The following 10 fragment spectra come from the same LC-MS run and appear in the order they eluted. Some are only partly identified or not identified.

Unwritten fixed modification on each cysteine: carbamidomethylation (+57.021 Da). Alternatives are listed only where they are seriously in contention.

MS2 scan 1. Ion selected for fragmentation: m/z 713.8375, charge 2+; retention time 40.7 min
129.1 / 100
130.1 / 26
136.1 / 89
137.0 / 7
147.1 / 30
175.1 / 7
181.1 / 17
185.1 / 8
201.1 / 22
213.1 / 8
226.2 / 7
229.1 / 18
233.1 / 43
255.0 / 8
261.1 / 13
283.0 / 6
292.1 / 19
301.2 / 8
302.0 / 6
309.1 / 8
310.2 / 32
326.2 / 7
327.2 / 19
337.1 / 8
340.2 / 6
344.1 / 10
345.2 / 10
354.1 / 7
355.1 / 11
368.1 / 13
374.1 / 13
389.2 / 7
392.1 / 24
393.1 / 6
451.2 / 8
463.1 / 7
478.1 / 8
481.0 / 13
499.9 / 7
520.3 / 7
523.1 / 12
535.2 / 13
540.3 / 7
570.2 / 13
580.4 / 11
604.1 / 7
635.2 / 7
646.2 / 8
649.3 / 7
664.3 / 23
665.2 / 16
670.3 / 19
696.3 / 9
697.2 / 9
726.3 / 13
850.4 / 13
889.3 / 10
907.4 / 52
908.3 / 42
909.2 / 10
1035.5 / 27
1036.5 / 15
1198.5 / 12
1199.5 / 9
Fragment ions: 129.1 y1-H2O, 136.1 immonium Y, 907.4 y9, 310.2 y2, 147.1 y1, 1035.5 y10, 392.1 b3, 664.3 y6 or b6, 201.1 a2, 292.1 y2-H2O, 229.1 b2, 1036.5 y10 13C, 374.1 b3-H2O, 850.4 y8, 535.2 y5, 1198.5 y11, 1199.5 y11 13C, 520.3 b4, 393.1 b3 13C
Best hit: MPYKGSVEN(-17.03)GAYK
Reliability: 70%

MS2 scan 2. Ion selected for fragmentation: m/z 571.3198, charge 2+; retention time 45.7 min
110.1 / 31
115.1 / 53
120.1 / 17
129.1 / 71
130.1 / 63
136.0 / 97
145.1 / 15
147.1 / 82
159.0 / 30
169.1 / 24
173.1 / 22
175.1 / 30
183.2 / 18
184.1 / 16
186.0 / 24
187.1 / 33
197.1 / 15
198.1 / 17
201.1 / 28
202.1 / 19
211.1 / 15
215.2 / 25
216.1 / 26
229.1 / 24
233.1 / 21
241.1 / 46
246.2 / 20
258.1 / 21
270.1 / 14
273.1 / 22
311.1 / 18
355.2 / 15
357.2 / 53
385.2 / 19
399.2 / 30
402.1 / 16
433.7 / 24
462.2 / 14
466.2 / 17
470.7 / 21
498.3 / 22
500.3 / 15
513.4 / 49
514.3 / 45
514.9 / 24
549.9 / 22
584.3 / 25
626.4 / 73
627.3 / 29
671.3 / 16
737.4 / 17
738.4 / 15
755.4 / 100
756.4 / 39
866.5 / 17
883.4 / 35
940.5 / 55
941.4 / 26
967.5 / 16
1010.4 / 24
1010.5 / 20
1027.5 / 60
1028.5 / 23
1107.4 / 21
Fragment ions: 755.4 y6, 147.1 y1, 626.4 y5, 129.1 y1-H2O, 1027.5 y9, 940.5 y8, 357.2 y3, 115.1 b1, 513.4 y4, 241.1 b3-H2O, 756.4 y6 13C, 883.4 y7, 627.3 y5 13C, 941.4 y8 13C, 1028.5 y9 13C, 498.3 b9 2+ or b5-H2O, 470.7 y8 2+, 202.1 b2, 737.4 y6-H2O, 866.5 y7-NH3, 967.5 a9
Best hit: (+43.01)-ASGQEIRPLK
Reliability: 90%

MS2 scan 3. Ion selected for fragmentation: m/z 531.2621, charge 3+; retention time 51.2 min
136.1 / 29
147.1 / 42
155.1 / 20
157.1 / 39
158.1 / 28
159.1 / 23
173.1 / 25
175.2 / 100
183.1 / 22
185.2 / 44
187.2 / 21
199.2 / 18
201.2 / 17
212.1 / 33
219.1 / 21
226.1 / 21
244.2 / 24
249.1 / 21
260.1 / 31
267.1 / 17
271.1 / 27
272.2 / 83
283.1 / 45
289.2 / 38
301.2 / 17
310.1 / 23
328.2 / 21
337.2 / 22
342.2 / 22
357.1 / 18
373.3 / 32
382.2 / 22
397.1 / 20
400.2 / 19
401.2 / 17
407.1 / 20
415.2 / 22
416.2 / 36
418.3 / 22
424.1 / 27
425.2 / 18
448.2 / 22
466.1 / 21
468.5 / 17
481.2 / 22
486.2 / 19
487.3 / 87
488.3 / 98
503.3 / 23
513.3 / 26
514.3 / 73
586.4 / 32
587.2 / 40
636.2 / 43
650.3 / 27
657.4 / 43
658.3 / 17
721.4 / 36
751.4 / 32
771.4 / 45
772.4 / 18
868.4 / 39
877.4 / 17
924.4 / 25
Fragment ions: 175.2 y1, 487.3 y5, 771.4 y8, 657.4 y7, 587.2 b4, 868.4 y9, 157.1 y1-H2O, 416.2 y4, 586.4 y6, 136.1 immonium Y, 424.1 b3, 271.1 y2-NH3, 173.1 b1 or y3 2+, 244.2 y5 2+, 503.3 y10 2+, 310.1 b2, 328.2 y3-NH3, 407.1 b3-NH3, 772.4 y8 13C, 658.3 y7 13C
Best hit: (+43.01)-EHNYHPNAVAAGLR
Reliability: 70%

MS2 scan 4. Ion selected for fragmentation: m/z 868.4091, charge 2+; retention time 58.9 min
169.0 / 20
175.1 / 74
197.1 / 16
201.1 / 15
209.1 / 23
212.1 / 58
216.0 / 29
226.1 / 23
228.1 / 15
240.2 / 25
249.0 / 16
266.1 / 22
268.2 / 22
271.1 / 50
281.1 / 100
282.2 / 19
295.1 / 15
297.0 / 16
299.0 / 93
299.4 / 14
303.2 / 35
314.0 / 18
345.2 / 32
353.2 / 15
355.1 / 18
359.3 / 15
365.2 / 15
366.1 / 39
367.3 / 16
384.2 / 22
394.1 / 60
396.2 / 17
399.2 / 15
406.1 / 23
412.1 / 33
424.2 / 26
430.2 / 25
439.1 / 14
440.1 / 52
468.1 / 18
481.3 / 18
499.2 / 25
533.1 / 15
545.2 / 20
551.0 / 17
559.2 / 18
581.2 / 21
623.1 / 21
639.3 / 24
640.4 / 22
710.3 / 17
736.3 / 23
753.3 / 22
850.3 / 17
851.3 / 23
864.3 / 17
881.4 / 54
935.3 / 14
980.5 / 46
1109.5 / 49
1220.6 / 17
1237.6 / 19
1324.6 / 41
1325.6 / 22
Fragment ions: 281.1 b3-H2O, 299.0 b3, 175.1 y1, 394.1 b4-H2O, 212.1 b2, 881.4 y7, 440.1 y3, 271.1 a3, 1109.5 y9, 980.5 y8, 1324.6 y11, 303.2 y2, 412.1 b4, 499.2 b5, 639.3 y5, 736.3 y6-NH3, 753.3 y6, 1325.6 y11 13C, 384.2 a4, 1237.6 y10, 864.3 y7-NH3
Best hit: N(-17.03)NSLSQEVQNAQHQR
Reliability: 35%
Not ruled out: NN(-17.03)SLSQEVQNAQHQR (confidence 35%)
The doubt is over which residue is modified.

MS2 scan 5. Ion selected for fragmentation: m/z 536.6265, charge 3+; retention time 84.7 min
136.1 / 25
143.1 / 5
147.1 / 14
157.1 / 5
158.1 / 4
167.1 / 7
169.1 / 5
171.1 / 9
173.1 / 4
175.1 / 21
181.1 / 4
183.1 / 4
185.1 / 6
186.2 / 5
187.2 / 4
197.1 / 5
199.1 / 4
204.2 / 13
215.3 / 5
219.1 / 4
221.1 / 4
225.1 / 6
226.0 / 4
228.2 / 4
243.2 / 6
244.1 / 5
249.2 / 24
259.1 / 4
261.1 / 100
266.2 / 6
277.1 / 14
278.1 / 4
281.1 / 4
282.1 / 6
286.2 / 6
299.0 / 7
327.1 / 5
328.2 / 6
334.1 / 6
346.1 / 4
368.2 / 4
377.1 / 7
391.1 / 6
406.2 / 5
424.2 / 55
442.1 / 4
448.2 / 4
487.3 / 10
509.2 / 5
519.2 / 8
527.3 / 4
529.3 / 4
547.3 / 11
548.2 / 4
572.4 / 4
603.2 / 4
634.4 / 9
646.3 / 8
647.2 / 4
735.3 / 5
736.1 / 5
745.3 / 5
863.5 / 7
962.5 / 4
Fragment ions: 424.2 b6-NH3 2+, 136.1 immonium Y, 175.1 y1, 204.2 b3-H2O 2+, 547.3 y5, 519.2 y9 2+, 646.3 y6, 377.1 y3, 863.5 b6, 328.2 b2, 157.1 y1-H2O, 735.3 b5, 548.2 y5 13C, 448.2 y4, 572.4 b4, 529.3 y5-H2O, 962.5 b7, 647.2 y6 13C
Best hit: (+43.01)-KRPFYQVVVADSR
Reliability: 60%

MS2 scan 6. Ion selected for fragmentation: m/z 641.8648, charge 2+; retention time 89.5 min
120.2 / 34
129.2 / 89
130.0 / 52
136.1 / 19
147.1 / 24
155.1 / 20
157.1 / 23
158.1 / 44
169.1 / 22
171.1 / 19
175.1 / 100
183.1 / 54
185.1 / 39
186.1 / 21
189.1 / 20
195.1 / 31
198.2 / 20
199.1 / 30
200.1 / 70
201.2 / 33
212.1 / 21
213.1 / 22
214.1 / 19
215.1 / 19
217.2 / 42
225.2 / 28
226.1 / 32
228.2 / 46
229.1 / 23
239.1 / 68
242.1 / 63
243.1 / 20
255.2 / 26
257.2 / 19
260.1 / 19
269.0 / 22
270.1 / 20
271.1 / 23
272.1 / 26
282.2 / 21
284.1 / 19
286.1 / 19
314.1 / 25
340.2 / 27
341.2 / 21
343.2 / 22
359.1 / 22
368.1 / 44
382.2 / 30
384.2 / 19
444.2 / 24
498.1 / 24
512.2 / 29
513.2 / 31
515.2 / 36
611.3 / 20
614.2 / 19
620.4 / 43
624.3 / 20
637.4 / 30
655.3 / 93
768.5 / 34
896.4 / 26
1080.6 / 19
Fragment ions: 175.1 y1, 655.3 y6, 242.1 b2-H2O, 515.2 b4, 768.5 y7, 512.2 y9 2+, 896.4 b8, 444.2 y4, 498.1 b4-NH3, 157.1 y1-H2O, 271.1 y2-NH3, 359.1 b3, 611.3 b5-NH3, 260.1 b2
Best hit: (+43.01)-SEVRLPNGVLR
Reliability: 85%

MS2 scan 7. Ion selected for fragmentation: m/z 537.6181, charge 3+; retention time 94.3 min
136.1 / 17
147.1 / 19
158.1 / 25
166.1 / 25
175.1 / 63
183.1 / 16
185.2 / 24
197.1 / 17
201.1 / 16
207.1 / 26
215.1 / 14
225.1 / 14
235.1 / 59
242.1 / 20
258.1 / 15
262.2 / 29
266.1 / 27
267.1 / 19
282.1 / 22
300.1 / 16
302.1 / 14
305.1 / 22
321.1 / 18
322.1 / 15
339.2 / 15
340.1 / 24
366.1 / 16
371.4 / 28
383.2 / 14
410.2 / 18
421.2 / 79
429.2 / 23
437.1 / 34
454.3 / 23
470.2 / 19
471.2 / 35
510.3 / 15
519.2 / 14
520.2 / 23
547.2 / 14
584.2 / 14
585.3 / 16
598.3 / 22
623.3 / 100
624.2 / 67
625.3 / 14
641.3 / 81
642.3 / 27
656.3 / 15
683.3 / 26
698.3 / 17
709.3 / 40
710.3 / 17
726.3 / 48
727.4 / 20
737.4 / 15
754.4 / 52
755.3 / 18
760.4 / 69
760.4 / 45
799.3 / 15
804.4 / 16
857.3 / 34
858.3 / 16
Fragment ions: 623.3 y5, 641.3 b6, 421.2 y3, 760.4 y6, 175.1 y1, 754.4 b7, 471.2 b4, 857.3 y7, 642.3 b6 13C, 158.1 y1-NH3, 429.2 y7 2+, 305.1 y2-NH3, 755.3 b7 13C, 321.1 b6 2+, 136.1 b2 2+, 858.3 y7 13C, 322.1 y2, 383.2 b3-NH3, 584.2 b5
Best hit: (+43.01)-AREALGLPHSDVFR
Reliability: 70%

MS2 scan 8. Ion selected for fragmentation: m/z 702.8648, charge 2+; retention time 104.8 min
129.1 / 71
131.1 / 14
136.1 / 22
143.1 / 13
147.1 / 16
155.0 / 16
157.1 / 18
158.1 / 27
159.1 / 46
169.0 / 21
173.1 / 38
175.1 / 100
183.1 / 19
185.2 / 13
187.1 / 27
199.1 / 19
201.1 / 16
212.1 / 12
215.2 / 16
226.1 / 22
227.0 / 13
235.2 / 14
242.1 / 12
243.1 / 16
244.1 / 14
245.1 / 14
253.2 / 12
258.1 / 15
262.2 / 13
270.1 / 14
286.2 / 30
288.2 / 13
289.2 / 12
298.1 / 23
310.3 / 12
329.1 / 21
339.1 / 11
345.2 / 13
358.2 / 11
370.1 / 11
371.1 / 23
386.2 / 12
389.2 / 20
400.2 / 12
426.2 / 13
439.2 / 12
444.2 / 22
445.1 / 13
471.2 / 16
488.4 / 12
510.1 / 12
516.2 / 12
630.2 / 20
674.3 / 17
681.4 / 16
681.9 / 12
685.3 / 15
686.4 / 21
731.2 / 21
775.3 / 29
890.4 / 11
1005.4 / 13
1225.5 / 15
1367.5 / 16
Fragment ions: 175.1 y1, 159.1 immonium W, 775.3 y6, 226.1 b2-H2O, 731.2 b6, 630.2 b5, 389.2 y3, 157.1 y1-H2O, 674.3 y5, 471.2 y4-NH3, 131.1 b1, 270.1 y2-H2O, 288.2 y2, 1005.4 y8, 400.2 b3, 488.4 y4, 890.4 y7
Best hit: (+43.01)-SLRDDTWVTLR
Reliability: 85%

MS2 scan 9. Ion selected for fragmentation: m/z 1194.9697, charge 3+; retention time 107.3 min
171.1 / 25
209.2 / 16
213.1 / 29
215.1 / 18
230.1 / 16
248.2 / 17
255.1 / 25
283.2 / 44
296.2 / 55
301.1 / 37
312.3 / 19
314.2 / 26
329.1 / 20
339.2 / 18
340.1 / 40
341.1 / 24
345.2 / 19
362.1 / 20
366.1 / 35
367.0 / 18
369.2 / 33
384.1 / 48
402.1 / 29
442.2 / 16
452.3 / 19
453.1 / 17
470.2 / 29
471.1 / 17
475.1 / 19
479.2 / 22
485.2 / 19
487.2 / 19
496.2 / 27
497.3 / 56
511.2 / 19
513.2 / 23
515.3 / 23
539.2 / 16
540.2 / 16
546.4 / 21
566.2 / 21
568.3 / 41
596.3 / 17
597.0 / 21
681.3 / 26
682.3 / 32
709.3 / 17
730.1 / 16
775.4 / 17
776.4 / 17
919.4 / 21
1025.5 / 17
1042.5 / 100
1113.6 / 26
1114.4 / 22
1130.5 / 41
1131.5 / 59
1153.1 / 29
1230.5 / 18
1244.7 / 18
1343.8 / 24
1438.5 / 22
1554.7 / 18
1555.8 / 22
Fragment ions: 1042.5 y10, 1131.5 y22 2+, 497.3 b5-H2O, 384.1 b4-H2O, 283.2 b3-H2O, 301.1 b3, 402.1 b4, 1113.6 y11, 515.3 b5, 1114.4 y11 13C, 546.4 y5, 919.4 y18 2+ or y27 3+, 362.1 y3, 475.1 y4, 345.2 y3-NH3, 1554.7 y15 or b31 2+, 248.2 y2, 596.3 b6-H2O, 775.4 y7, 1025.5 y10-NH3, 730.1 b14 2+
Best hit: EGNTLVIVTADHAHASQIVAPDTKAPGLTQALNTK at M+1
Reliability: 90%

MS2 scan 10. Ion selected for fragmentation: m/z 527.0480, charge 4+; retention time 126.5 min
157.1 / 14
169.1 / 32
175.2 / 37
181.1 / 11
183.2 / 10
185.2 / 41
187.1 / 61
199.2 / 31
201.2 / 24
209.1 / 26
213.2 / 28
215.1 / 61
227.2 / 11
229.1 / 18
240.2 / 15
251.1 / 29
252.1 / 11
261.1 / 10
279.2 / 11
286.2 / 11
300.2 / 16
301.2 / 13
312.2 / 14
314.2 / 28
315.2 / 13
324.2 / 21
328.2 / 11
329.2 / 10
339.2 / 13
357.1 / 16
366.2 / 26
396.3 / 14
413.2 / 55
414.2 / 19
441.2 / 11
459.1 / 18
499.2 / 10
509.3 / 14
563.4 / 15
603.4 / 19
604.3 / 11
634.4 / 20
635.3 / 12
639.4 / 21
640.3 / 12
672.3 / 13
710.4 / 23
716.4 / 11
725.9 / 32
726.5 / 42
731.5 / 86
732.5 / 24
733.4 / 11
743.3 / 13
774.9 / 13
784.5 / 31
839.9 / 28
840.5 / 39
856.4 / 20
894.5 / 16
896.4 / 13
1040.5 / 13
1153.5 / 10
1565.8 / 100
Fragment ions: 1565.8 y14, 215.1 b2, 187.1 a2, 413.2 y3, 175.2 y1, 725.9 y13 2+, 839.9 y15 2+, 314.2 b3, 710.4 y6, 639.4 y5, 414.2 y3 13C, 894.5 y8, 312.2 y2, 509.3 y4-NH3, 396.3 y3-NH3, 896.4 y16 2+, 286.2 a3, 499.2 b9 2+
Best hit: VDVLIN(+0.98)GERVDALALITHR
Reliability: 85%

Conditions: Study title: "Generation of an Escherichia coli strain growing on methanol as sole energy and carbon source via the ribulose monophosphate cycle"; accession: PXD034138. organism=Escherichia coli. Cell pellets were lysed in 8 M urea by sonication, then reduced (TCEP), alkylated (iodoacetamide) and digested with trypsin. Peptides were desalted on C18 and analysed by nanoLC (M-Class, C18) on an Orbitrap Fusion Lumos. Sample conditions: material: cells. Protease used: trypsin. Recorded on Orbitrap Fusion Lumos. The fragment scans are low resolution (about ±0.5 m/z).